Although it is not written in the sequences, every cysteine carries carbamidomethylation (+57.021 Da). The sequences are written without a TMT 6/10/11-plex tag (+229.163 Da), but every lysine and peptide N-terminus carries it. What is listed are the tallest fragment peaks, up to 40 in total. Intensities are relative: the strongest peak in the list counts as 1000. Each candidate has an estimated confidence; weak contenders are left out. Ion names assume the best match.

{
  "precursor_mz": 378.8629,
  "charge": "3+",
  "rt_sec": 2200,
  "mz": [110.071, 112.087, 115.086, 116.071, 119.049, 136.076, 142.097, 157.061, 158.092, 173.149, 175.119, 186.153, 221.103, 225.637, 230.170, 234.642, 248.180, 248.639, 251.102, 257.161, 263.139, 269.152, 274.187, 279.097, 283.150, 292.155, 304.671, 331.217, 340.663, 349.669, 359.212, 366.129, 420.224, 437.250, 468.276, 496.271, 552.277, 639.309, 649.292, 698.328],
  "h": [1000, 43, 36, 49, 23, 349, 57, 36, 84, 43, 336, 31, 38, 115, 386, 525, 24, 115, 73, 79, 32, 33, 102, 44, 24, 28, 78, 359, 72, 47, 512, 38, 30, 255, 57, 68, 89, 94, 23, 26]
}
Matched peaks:
mz,ion
175.119,y1 +R
274.187,y2 +V
437.250,y3 +Y
552.277,y4 +D
639.309,y5 +S
359.212,b1 +E
496.271,b2 +H
248.639,b2 2+
292.155,b3 2+ +S
698.328,b4 +D
349.669,b4 2+
158.092,y1-NH3
257.161,y2-NH3
420.224,y3-NH3
283.150,b3-H2O 2+
340.663,b4-H2O 2+
331.217,a1
468.276,a2
251.102,internal DY-CO
263.139,internal YV
279.097,internal DY
366.129,internal SDY
110.071,immonium H
112.087,immonium R-NH3
136.076,immonium Y
230.170,intact tag
Hits:
1. EHSDYVR 0.99
Modifications: only the fixed ones
Monoisotopic mass: 1133.5668 Da
Cleavages seen: 6 of 6
Protein: U3 small nucleolar RNA-associated protein 15 homolog (UTP15, Q8TED0)
Location: 162-168
Protein's organism: Homo sapiens
Neutral mass: 1133.567 Da

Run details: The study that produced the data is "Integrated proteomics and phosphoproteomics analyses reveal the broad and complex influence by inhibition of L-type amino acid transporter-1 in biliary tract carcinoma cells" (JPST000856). Biological source: Homo sapiens. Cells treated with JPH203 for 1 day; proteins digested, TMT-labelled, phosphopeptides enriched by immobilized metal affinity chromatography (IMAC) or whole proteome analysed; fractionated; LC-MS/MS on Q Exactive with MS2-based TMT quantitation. Conditions of this sample: strain: HuCCT1; material: biliary tract cancer cells; extract: whole proteome. The digest was prepared with trypsin. Acquired on Q Exactive.